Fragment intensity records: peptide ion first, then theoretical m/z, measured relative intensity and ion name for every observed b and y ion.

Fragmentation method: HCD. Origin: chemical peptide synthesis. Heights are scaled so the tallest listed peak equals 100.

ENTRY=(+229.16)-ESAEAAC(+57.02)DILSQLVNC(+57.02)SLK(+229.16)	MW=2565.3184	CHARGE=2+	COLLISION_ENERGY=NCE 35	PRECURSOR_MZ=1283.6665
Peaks
	359.213 28 <b1>
	376.276 57 <y1>
	446.245 17 <b2>
	489.360 17 <y2>
	517.282 19 <b3>
	576.392 28 <y3>
	646.325 57 <b4>
	717.362 53 <b5>
	736.422 32 <y4>
	788.399 41 <b6>
	850.465 72 <y5>
	948.429 15 <b7>
	949.534 39 <y6>
	1062.618 33 <y7>
	1063.456 100 <b8>
	1104.564 3 <y18²⁺>
	1176.540 52 <b9>
	1190.677 22 <y8>
	1277.708 58 <y9>
	1289.625 49 <b10>
	1376.656 16 <b11>
	1390.793 37 <y10>
	1503.877 27 <y11>
	1504.715 18 <b12>
	1617.799 24 <b13>
	1716.868 15 <b14>
	1778.934 13 <y13>
	1830.911 5 <b15>
	1849.971 12 <y14>
	1921.008 10 <y15>
END

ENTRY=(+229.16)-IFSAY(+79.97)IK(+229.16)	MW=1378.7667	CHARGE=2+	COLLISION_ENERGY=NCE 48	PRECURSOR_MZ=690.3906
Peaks
	343.254 100 <b1>
	376.276 79 <y1>
	489.360 31 <y2>
	490.323 37 <b2>
	577.355 44 <b3>
	648.392 36 <b4>
	732.389 7 <y3>
	803.427 5 <y4>
	890.459 4 <y5>
	891.422 12 <b5>
	1004.506 2 <b6>
	1037.527 3 <y6>
END

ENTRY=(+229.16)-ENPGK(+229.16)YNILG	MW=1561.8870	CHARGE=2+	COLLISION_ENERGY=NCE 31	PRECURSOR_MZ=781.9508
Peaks
	359.213 20 <b1>
	473.256 27 <b2>
	492.798 11 <b5²⁺>
	545.827 2 <y8²⁺>
	570.308 2 <b3>
	574.329 9 <b6²⁺>
	631.351 68 <b7²⁺>
	687.893 100 <b8²⁺>
	744.435 89 <b9²⁺>
	936.572 3 <y6>
	984.588 3 <b5>
	993.593 4 <y7>
	1090.646 37 <y8>
	1204.689 16 <y9>
END

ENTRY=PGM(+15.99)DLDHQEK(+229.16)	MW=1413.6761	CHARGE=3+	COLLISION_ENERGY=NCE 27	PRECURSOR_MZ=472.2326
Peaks
	155.081 27 <b2>
	302.117 11 <b3>
	317.192 15 <y3²⁺>
	376.276 48 <y1>
	385.722 47 <y4²⁺>
	391.661 22 <b7²⁺>
	417.144 17 <b4>
	443.235 13 <y5²⁺>
	455.690 29 <b8²⁺>
	499.777 34 <y6²⁺>
	505.318 80 <y2>
	520.211 11 <b9²⁺>
	530.228 3 <b5>
	557.291 34 <y7²⁺>
	630.808 33 <y8²⁺>
	633.377 46 <y3>
	645.255 23 <b6>
	659.319 100 <y9²⁺>
	770.436 5 <y4>
	782.314 15 <b7>
	885.463 4 <y5>
END

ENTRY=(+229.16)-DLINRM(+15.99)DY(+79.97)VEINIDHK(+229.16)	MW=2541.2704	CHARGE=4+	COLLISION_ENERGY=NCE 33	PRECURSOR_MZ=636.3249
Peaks
	257.171 72 <y2²⁺>
	314.684 42 <y3²⁺>
	345.197 10 <b1>
	371.226 14 <y4²⁺>
	376.276 100 <y1>
	421.258 9 <b5²⁺>
	428.248 20 <y5²⁺>
	458.281 9 <b2>
	484.790 19 <y6²⁺>
	494.776 4 <b6²⁺>
	513.335 71 <y2>
	549.311 5 <y7²⁺>
	552.289 21 <b7²⁺>
	628.362 82 <y3>
	673.804 16 <b8²⁺>
	720.360 10 <y9²⁺>
	723.008 6 <b15³⁺>
	723.339 34 <b9²⁺>
	741.446 13 <y4>
	787.860 82 <b10²⁺>
	844.402 22 <b11²⁺>
	855.489 7 <y5>
	901.423 42 <b12²⁺>
	957.965 6 <b13²⁺>
	1015.479 19 <b14²⁺>
END

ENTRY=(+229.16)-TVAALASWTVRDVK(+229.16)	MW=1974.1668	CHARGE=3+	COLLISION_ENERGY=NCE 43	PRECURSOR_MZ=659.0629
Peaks
	331.218 81 <b1>
	373.740 5 <y4²⁺>
	376.276 85 <y1>
	423.274 6 <y5²⁺>
	430.286 50 <b2>
	473.798 7 <y6²⁺>
	475.344 80 <y2>
	501.323 60 <b3>
	566.837 6 <y7²⁺>
	572.361 100 <b4>
	590.371 43 <y3>
	610.353 5 <y8²⁺>
	645.872 7 <y9²⁺>
	685.445 54 <b5>
	693.409 5 <b11²⁺>
	702.414 13 <y10²⁺>
	737.933 10 <y11²⁺>
	746.472 4 <y4>
	750.922 14 <b12²⁺>
	756.482 38 <b6>
	773.451 21 <y12²⁺>
	800.456 4 <b13²⁺>
	822.985 15 <y13²⁺>
	843.514 29 <b7>
	845.541 4 <y5>
	946.588 5 <y6>
	1029.593 2 <b8>
	1130.641 2 <b9>
	1132.668 5 <y7>
	1219.700 8 <y8>
	1290.737 10 <y9>
	1403.821 4 <y10>
	1474.858 4 <y11>
END

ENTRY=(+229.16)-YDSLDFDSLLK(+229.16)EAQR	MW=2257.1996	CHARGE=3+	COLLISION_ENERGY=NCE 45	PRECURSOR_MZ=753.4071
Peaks
	175.119 81 <y1>
	303.178 13 <y2>
	374.215 46 <y3>
	393.234 29 <b1>
	430.761 3 <y5²⁺>
	487.303 15 <y6²⁺>
	503.257 16 <y4>
	508.260 92 <b2>
	543.845 2 <y7²⁺>
	587.361 21 <y8²⁺>
	595.292 58 <b3>
	644.875 1 <y9²⁺>
	708.377 25 <b4>
	718.409 7 <y10²⁺>
	823.404 100 <b5>
	860.515 10 <y5>
	875.980 1 <y13²⁺>
	878.482 1 <b11²⁺>
	970.472 7 <b6>
	973.599 10 <y6>
	1042.551 1 <b14²⁺>
	1085.499 31 <b7>
	1172.531 12 <b8>
	1173.715 9 <y8>
	1285.615 4 <b9>
	1288.742 5 <y9>
	1398.699 2 <b10>
	1435.811 4 <y10>
	1550.838 4 <y11>
END

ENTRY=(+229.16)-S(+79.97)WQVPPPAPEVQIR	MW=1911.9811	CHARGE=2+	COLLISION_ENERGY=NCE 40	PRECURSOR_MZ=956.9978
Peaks
	175.119 18 <y1>
	288.203 4 <y2>
	397.169 18 <b1>
	416.262 5 <y3>
	503.788 7 <y9²⁺>
	515.330 19 <y4>
	644.373 9 <y5>
	711.306 20 <b3>
	741.425 13 <y6>
	810.375 11 <b4>
	812.462 4 <y7>
	909.515 16 <y8>
	1006.568 26 <y9>
	1103.621 100 <y10>
	1202.689 10 <y11>
	1330.748 4 <y12>
	1516.827 4 <y13>
END

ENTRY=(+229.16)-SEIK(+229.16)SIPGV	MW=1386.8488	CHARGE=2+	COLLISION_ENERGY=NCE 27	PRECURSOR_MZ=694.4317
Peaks
	272.160 16 <y3>
	317.202 1 <b1>
	446.245 2 <b2>
	458.797 3 <b4²⁺>
	502.313 7 <b5²⁺>
	558.855 100 <b6²⁺>
	607.381 3 <b7²⁺>
	635.892 4 <b8²⁺>
	942.619 1 <y7>
	1003.619 1 <b5>
	1116.703 6 <b6>
END

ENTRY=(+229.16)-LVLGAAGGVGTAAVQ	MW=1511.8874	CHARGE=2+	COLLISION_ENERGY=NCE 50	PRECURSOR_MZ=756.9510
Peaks
	147.076 51 <y1>
	246.145 9 <y2>
	343.254 81 <b1>
	442.323 71 <b2>
	555.407 40 <b3>
	612.428 84 <b4>
	683.465 100 <b5>
	754.502 25 <b6>
	811.524 31 <b7>
	868.545 68 <b8>
	967.614 3 <b9>
	1024.635 2 <b10>
END